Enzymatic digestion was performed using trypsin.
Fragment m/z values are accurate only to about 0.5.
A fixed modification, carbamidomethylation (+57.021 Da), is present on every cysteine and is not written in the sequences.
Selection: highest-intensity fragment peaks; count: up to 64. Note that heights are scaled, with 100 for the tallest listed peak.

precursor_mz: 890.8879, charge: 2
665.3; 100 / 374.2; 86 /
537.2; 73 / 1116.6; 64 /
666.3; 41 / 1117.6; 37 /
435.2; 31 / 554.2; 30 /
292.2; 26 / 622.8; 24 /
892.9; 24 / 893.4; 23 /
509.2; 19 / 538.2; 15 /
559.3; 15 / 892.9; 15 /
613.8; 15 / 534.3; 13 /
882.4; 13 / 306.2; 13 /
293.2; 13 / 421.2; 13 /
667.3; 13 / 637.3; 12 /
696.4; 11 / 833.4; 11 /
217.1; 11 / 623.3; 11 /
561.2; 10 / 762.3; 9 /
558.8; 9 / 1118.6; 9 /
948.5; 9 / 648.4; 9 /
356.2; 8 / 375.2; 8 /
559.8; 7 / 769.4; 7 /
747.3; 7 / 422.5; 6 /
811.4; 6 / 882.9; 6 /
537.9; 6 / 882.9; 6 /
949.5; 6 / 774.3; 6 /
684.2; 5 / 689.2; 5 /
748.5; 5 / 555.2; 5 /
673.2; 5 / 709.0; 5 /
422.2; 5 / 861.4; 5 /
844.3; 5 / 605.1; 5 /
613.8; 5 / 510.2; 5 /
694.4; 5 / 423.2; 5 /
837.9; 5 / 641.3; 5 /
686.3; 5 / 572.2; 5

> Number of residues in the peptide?
A total of 15 residues.

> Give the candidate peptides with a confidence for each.
#1 DEEYQPAGDELVEMR - high

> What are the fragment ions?
y2 = 306.2 | y3 = 435.2 | y4 = 534.3 | y8 = 948.5 | y10 = 1116.6 | y10++ = 558.8 | y11++ = 622.8 | b3 = 374.2 | b4 = 537.2 | b5 = 665.3 | b6 = 762.3 | b7 = 833.4 | y11-H2O++ = 613.8 | b3-H2O = 356.2 | b5-NH3 = 648.4 | a2 = 217.1 | a4 = 509.2 | a5 = 637.3 | b3 13C = 375.2 | b5 13C = 666.3 | y8 13C = 949.5 | y10 13C = 1117.6

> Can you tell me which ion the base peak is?
Peak m/z 665.3 -> b5: the first 5 residues (DEEYQ), charge 1+.

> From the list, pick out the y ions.
y2, y3, y4, y8, y10 and y11.

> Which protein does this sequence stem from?
FACT complex subunit POB3 (POB3, Q04636), residues 159 to 173.